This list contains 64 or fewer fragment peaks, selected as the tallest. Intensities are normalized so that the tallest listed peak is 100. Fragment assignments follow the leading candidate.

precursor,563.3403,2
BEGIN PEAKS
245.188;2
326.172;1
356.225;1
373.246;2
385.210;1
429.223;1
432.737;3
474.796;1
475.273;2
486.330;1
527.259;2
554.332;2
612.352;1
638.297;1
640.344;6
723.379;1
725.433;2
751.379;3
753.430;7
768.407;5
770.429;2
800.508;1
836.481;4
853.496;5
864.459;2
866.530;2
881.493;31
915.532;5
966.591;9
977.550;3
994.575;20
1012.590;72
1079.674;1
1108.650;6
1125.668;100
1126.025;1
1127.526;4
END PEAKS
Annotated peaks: 245.188 y2+, 373.246 y3+, 486.330 y4+, 800.508 y6+, 915.532 y7+, 1012.590 y8+, 326.172 b3+, 640.344 b5+, 753.430 b6+, 881.493 b7+, 994.575 b8+, 356.225 y3-NH3+, 864.459 b7-NH3+, 432.737 b7-NH3++, 977.550 b8-NH3+, 612.352 a5+, 725.433 a6+, 853.496 a7+, 966.591 a8+, 554.332 parent-H2O++, 1125.668 parent+, 527.259 int. PDKW, 768.407 int. PDKWIQ
Candidate peptides:
* IPDKWIQLL, probability 70%
* IPDWKLQLL, probability 25%
Neutral mass: 1124.666 Da

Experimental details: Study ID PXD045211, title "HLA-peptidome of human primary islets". Source organism: Homo sapiens. Conditions of this sample: material: pancreatic islets; clinical group: non-diabetic donor; treatment: none (untreated); extract: HLA class I-bound peptides (W6/32 immunoprecipitation). The experiment did not involve protease digestion of the sample. Measured on timsTOF SCP.